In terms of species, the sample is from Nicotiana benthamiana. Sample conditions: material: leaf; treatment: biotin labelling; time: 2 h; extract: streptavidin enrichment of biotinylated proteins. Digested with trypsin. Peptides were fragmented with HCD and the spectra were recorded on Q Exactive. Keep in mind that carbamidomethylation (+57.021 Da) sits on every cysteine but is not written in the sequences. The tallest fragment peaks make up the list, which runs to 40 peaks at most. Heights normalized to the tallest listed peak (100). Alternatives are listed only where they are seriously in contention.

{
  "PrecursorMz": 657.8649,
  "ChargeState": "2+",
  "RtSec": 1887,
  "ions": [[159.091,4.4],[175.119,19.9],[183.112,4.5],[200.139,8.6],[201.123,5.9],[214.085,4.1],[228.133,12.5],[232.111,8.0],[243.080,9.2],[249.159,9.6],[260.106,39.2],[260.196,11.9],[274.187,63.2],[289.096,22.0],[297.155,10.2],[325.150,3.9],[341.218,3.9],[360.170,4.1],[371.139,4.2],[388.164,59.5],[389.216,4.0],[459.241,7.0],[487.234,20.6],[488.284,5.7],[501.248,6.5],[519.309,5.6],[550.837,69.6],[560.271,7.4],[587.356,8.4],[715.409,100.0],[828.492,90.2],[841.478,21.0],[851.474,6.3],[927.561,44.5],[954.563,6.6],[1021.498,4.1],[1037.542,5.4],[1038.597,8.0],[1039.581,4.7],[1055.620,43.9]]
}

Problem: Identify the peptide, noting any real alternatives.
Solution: VCQVIGAVVDVR (confident)

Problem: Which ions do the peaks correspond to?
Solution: y1 at 175.119; int(QV-28) at 200.139; int(QV) at 228.133; a2 at 232.111; b2 at 260.106; y2 at 274.187; int(CQ) at 289.096; int(QVI) at 341.218; a3 at 360.170; b3-17 at 371.139; b3 at 388.164; y3 at 389.216; a4 at 459.241; b4 at 487.234; y4 at 488.284; int(CQVI) at 501.248; y10-18(2+) at 519.309; y5 at 587.356; y7 at 715.409; y8 at 828.492; y9 at 927.561; y10-17 at 1038.597; y10 at 1055.620

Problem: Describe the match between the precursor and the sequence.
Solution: We calculate m/z 657.8636, so the error is +2.0 ppm.

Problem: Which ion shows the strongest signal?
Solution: That's y7 at m/z 715.409, in other words the last 7 residues (GAVVDVR), charge 1+.